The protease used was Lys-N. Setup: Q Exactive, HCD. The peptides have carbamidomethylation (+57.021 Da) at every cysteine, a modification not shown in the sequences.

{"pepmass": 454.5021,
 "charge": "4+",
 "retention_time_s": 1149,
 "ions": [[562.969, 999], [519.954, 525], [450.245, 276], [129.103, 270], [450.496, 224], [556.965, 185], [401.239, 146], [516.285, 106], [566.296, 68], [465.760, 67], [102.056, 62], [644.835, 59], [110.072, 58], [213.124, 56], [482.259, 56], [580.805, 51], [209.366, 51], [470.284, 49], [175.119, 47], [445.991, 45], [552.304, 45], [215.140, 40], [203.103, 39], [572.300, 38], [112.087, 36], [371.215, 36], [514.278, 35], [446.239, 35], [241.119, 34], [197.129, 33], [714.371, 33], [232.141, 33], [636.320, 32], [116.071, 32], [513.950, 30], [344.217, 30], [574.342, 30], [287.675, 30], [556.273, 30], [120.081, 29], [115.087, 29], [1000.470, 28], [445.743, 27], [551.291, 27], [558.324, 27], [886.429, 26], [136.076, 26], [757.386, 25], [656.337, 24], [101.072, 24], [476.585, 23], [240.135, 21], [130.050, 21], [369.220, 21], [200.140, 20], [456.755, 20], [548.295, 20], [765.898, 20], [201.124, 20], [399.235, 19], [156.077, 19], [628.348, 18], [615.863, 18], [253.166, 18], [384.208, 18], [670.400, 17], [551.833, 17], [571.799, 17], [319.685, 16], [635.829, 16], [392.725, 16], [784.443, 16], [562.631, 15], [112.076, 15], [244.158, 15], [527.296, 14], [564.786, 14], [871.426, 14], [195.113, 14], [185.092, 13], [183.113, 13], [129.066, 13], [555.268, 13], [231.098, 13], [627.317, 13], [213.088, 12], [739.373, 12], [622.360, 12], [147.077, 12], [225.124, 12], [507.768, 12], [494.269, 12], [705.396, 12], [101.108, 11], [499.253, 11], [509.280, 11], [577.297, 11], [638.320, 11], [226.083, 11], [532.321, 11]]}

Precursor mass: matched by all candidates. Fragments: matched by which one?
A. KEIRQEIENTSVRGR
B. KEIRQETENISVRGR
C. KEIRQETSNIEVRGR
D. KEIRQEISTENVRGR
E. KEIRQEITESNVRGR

The peptide is KEIRQETENISVRGR (B). The matched b and y ions number 15 for A, 17 for B, 14 for C, 14 for D and 14 for E.

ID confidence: 0.99
Annotated peaks: {"175.12": "y1", "232.14": "y2", "244.16": "y4(2+)", "574.34": "y5", "287.68": "y5(2+)", "344.22": "y6(2+)", "401.24": "y7(2+)", "465.76": "y8(2+)", "516.29": "y9(2+)", "580.81": "y10(2+)", "644.84": "y11(2+)", "482.26": "y12(3+)", "519.95": "y13(3+)", "562.97": "y14(3+)", "507.77": "b8(2+)", "564.79": "b9(2+)", "476.59": "b12(3+)", "371.22": "y3-NH3", "470.28": "y4-NH3", "670.40": "y6-NH3", "456.76": "y8-H2O(2+)", "571.80": "y10-H2O(2+)", "635.83": "y11-H2O(2+)", "636.32": "y11-NH3(2+)", "240.14": "b2-H2O", "241.12": "b2-NH3", "319.69": "b5-NH3(2+)", "384.21": "b6-NH3(2+)", "499.25": "b8-NH3(2+)", "556.27": "b9-NH3(2+)", "656.34": "b11-NH3(2+)", "101.11": "a1", "450.25": "p-NH3(4+)", "183.11": "int(IS-H2O)", "201.12": "int(IS)", "203.10": "int(ET-CO)", "213.09": "int(ET-H2O)", "231.10": "int(ET)", "399.24": "int(EIR)", "527.30": "int(EIRQ)", "101.07": "immonium Q", "102.06": "immonium E", "112.09": "immonium R-NH3", "450.50": "p-NH3(4+) isotope"}